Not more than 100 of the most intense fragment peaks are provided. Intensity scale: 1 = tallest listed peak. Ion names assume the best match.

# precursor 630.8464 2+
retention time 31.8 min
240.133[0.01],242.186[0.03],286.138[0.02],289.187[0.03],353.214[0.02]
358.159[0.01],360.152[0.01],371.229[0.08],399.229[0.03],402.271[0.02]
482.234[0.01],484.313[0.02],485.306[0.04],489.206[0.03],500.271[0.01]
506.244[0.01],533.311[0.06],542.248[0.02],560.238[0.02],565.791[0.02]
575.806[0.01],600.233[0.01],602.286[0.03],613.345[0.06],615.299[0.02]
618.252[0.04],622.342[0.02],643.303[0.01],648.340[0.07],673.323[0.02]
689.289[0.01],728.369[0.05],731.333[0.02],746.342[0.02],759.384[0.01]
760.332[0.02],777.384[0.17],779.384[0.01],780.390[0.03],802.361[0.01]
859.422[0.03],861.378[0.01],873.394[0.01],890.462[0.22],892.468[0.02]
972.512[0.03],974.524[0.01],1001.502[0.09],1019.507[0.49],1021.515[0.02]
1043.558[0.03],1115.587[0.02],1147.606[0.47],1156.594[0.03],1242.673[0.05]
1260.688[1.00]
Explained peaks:
precursor	1260.69
y9	1019.51
y10	1147.61
y8	890.46
y7	777.38
y9-H2O	1001.50
b3	371.23
y6	648.34
y5	533.31
y3	289.19
b7	859.42
b8	972.51
b2	242.19
b4	484.31
y4	402.27
y10-NH3 2+	565.79
b3-H2O	353.21
int. LED	358.16
int. KELE	500.27
Call: LKELEDMIAAK
P(correct): 99%
Mods: none
Error: -1.0 ppm
Neutral mass: 1259.678 Da
Order taken from the database: A9-K11

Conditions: Organism of origin: Flavobacterium johnsoniae. Proteins were cut into peptides with trypsin. Mass spectrometer: timsTOF Pro.